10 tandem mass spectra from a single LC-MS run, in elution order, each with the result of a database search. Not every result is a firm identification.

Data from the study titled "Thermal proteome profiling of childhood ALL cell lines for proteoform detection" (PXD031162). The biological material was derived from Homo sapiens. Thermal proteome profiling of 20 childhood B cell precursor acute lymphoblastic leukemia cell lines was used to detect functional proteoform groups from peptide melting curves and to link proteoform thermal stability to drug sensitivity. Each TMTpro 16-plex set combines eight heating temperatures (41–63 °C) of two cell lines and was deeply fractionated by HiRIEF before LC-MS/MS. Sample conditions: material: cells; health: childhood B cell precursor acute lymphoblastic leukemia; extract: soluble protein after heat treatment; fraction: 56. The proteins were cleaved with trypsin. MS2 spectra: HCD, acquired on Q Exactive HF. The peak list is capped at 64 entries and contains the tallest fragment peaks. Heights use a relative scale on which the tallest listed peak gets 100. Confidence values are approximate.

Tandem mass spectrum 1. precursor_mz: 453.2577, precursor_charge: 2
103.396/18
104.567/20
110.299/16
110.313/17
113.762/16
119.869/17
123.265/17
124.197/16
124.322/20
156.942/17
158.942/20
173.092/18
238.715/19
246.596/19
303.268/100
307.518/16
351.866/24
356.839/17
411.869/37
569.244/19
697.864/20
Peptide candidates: no peptide assigned
Observed mass: 904.501 Da

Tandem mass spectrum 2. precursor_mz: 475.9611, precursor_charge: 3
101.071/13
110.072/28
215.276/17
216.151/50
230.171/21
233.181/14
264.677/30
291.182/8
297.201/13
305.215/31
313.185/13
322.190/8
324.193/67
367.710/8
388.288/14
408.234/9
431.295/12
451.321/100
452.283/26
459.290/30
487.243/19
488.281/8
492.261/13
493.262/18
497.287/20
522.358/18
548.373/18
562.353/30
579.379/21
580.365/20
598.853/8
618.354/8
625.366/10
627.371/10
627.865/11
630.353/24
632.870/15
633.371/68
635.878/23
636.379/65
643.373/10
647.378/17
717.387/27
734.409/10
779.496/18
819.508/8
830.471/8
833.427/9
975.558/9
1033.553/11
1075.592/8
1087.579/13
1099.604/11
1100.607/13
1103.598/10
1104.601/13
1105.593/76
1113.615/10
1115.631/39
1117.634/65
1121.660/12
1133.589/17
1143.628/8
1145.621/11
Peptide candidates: {"(tmtpro)-RADSLQK(tmtpro)": "low"}
Observed mass: 1424.861 Da
Peak labels:
y1: 451.32
b3^2: 324.19
cleaved tag: 305.22
y2-17: 562.35
b4-17: 717.39
b3-17: 630.35
y2: 579.38
y4: 779.50
b3: 647.38
immonium Q: 101.07
b4: 734.41
b6: 975.56
b6^2: 488.28
b4^2: 367.71
b5-17: 830.47

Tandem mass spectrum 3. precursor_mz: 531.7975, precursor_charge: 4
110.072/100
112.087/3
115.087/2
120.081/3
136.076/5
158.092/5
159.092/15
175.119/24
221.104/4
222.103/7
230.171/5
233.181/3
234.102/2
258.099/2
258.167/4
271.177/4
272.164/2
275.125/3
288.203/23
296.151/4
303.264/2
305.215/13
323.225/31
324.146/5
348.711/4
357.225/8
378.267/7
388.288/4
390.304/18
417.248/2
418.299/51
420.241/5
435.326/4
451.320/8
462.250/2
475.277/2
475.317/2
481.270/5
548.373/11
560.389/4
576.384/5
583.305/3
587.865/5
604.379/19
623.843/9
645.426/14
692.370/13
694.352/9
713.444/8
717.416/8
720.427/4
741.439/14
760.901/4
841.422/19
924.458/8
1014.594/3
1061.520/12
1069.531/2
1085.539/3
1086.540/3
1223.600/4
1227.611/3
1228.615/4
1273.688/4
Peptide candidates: unassigned
Observed mass: 2123.161 Da

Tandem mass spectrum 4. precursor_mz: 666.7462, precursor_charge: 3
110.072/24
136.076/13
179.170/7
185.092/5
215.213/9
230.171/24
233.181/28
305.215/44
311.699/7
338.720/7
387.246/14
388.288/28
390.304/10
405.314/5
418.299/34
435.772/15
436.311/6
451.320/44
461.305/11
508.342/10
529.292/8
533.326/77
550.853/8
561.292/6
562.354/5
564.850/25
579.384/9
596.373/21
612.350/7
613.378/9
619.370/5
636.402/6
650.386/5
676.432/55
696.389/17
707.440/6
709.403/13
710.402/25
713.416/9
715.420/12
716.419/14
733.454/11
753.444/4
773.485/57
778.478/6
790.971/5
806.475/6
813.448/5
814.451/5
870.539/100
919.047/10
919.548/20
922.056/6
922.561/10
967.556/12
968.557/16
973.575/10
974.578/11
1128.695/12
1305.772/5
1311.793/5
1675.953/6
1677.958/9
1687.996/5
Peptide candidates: none found
Observed mass: 1997.217 Da

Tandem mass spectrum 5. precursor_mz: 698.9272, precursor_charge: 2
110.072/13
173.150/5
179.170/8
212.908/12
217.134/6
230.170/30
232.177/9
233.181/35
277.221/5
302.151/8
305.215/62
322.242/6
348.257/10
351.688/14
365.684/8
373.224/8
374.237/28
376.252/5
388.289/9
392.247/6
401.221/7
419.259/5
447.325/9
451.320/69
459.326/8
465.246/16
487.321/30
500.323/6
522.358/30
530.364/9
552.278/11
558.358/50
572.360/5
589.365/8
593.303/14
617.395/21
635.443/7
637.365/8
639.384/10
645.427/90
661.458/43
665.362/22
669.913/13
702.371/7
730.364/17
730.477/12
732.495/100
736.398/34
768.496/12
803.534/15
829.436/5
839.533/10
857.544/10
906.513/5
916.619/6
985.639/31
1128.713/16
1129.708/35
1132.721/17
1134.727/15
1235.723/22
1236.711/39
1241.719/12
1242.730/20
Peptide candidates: {"(tmtpro)-C(cam)SLAPLK(tmtpro)": "medium"}
Observed mass: 1395.840 Da
Peak labels:
y4: 732.50
y1: 451.32
cleaved tag: 305.22
y3: 661.46
b4: 736.40
b3: 665.36
b1: 465.25
b2: 552.28
a3: 637.37

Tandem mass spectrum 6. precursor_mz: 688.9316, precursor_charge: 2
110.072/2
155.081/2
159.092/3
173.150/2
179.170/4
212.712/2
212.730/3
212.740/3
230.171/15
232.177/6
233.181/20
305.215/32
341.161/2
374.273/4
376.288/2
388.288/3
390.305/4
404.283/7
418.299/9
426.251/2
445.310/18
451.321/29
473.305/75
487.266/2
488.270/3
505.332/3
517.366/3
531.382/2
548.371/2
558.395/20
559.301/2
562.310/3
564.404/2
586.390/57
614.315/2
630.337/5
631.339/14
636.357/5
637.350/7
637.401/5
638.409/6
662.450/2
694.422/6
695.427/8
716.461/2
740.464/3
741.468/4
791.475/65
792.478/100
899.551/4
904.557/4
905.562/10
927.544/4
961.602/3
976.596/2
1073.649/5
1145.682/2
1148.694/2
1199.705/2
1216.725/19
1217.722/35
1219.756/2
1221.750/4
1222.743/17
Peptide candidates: unknown
Observed mass: 1375.849 Da

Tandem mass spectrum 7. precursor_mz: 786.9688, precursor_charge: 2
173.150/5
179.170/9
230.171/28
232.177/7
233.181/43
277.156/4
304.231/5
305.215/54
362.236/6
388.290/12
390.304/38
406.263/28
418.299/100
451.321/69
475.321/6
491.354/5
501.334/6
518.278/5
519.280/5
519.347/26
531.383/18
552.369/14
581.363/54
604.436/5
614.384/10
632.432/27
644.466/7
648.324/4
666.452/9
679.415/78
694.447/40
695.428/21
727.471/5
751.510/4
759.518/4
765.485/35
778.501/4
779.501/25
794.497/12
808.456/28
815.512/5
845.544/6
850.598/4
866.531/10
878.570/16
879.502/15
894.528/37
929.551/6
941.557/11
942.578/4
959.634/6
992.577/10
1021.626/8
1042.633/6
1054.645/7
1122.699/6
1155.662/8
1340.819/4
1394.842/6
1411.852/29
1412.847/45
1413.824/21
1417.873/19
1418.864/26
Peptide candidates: none found
Observed mass: 1571.923 Da

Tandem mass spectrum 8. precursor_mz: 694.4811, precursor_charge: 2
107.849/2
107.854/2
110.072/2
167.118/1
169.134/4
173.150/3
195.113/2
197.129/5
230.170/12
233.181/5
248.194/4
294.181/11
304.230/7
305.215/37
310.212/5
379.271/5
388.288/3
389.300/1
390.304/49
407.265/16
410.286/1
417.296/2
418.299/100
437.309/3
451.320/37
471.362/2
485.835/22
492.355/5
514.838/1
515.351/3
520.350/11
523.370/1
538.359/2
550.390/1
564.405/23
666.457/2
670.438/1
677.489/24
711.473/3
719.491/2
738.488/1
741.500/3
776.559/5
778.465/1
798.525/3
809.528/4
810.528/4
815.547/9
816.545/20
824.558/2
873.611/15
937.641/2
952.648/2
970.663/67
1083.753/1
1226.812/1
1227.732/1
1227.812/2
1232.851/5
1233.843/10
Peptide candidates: {"(tmtpro)-LPPVLLK(tmtpro)": "fairly high"}
Theoretical neutral mass: 1386.9460 Da
Observed mass: 1386.948 Da
Peak labels:
b1: 418.30
y6: 970.66
a1: 390.30
cleaved tag: 305.22
y1: 451.32
y3: 677.49
y2: 564.41
y6^2: 485.84
internal PPVL: 407.27
y5: 873.61
internal PPV: 294.18
internal PPVLL: 520.35
internal PV: 197.13
y4: 776.56
internal PVL: 310.21
internal PV-28: 169.13
b2: 515.35
b4: 711.47
y5^2: 437.31
internal PP: 195.11
b5: 824.56
b6: 937.64
internal PP-28: 167.12

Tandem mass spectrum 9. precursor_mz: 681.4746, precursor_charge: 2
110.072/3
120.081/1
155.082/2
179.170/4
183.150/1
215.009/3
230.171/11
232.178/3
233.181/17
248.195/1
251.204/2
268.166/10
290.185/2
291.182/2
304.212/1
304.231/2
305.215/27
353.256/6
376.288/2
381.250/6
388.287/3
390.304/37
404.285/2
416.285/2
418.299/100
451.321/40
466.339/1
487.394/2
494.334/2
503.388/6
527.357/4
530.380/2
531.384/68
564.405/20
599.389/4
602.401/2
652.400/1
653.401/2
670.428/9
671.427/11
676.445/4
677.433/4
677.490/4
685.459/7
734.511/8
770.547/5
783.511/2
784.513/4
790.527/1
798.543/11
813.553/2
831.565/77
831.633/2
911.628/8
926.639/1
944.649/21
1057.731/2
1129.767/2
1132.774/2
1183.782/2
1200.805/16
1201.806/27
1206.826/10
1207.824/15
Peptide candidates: {"(tmtpro)-LLPGLLK(tmtpro)": "low", "(tmtpro)-LLPGILK(tmtpro)": "very low"}
The sequence fits with Ile and with Leu.
Observed mass: 1360.935 Da
Peak labels (best match):
b1: 418.30
y5: 831.57
b2: 531.38
y1: 451.32
a1: 390.30
cleaved tag: 305.22
y6: 944.65
y2: 564.41
b5: 798.54
internal LPG: 268.17
y4: 734.51
b6: 911.63
b4: 685.46
a2: 503.39
internal LPGL: 381.25
a5: 770.55
y3: 677.49
internal PG: 155.08
y5^2: 416.29

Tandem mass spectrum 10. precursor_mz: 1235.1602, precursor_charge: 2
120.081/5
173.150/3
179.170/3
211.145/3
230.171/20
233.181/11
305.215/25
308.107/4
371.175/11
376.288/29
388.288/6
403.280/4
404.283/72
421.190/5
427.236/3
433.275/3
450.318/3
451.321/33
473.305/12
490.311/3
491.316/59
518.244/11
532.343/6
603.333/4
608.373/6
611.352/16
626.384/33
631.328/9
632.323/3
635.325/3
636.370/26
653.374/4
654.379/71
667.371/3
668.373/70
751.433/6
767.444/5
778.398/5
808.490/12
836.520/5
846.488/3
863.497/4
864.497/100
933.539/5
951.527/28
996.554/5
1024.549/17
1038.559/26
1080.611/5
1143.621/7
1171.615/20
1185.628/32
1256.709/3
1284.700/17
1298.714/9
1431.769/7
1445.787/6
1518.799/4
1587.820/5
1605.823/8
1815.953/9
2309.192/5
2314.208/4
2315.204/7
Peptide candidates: no reliable match
Observed mass: 2468.306 Da